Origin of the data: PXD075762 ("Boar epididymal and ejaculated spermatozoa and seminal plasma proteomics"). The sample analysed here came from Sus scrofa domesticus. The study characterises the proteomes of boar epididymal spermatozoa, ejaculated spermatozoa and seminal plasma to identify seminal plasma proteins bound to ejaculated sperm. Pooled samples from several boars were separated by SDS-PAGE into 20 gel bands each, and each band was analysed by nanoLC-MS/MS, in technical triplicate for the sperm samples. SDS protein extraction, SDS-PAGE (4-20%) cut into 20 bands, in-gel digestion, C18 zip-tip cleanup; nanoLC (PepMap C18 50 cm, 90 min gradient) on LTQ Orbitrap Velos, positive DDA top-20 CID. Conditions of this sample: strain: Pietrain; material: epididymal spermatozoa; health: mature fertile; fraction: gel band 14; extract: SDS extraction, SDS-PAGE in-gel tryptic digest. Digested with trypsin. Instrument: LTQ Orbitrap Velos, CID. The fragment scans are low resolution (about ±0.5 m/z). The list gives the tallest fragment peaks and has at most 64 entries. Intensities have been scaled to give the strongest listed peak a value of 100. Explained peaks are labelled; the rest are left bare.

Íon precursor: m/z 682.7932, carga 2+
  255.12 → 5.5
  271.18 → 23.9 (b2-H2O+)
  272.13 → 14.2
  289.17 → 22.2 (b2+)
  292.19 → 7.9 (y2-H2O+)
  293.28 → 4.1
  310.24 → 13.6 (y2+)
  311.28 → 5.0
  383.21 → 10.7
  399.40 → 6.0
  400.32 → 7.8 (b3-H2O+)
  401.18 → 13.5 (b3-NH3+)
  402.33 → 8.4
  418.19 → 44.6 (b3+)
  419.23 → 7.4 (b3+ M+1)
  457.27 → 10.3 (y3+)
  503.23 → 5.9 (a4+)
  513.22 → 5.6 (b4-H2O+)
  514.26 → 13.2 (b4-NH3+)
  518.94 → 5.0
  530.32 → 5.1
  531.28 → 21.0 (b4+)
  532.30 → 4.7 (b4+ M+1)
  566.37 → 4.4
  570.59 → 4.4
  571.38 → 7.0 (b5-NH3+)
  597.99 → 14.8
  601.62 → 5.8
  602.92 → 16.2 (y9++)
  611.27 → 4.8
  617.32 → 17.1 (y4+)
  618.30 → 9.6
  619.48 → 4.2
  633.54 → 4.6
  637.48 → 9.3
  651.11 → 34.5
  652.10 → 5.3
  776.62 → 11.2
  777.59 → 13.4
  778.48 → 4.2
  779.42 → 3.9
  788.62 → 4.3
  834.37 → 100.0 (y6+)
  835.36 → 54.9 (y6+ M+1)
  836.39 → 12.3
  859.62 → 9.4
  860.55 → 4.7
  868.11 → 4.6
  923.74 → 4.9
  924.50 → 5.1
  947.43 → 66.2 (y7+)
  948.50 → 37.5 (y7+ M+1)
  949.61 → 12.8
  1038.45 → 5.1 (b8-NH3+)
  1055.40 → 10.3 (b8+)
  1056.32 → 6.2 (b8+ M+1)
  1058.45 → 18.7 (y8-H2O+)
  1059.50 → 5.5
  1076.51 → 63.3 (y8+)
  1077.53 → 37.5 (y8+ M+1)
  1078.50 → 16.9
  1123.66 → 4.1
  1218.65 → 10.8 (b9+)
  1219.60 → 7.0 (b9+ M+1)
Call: C[+57.0215]KELGC[+57.0215]C[+57.0215]FYK (99%)
PTMs: carbamidomethylation on C1, carbamidomethylation on C6 and carbamidomethylation on C7
Precursor error: -0.3 ppm
Observed mass: 1363.572 Da
Residues the ladder does not order: G5-C6